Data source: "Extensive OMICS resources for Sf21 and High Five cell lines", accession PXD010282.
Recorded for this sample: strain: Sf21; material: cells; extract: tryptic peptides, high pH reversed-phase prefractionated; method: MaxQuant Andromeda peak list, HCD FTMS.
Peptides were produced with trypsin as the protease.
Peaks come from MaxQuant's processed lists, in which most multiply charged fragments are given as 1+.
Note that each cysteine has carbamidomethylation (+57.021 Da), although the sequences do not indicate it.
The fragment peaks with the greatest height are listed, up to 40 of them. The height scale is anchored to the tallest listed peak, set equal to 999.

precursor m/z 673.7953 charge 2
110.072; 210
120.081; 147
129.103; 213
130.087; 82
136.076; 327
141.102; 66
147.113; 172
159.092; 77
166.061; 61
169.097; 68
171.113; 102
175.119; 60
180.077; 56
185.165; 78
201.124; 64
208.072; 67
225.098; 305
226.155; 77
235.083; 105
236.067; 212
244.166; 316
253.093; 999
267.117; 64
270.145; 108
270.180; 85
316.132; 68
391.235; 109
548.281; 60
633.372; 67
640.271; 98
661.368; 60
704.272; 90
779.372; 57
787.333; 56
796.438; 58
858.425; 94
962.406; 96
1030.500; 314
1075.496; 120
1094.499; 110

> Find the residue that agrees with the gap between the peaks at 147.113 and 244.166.
The peaks are 97.053 apart, matching proline (P) with residue mass 97.053.

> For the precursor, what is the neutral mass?
The value is 1345.576 Da, the product of (m/z − 1.00728) and 2.

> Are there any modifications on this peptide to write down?
Yes, it has oxidation on M5.

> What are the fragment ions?
  110.07 immonium H
  120.08 immonium F
  129.10 y(1)-H2O
  130.09 y(1)-NH3
  141.10 internal PA-CO
  147.11 y(1)
  159.09 immonium W
  169.10 internal PA
  225.10 a(2)
  226.16 y(2)-H2O
  235.08 b(2)-H2O
  244.17 y(2)
  253.09 b(2)
  316.13 internal PAM(ox)
  391.24 y(3)
  704.27 internal PAM(ox)SWD
  779.37 y(6)
  1030.50 y(9)-CH4SO
  1094.50 y(9)

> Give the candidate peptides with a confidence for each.
1. DHPAM(ox)SWDFPK, 0.99

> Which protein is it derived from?
Gamma-tubulin complex component (LOC118263664, A0A9R0F6L6, Spodoptera frugiperda), residues 171 to 181; number of other genes with the same peptide: 1.

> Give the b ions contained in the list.
b2.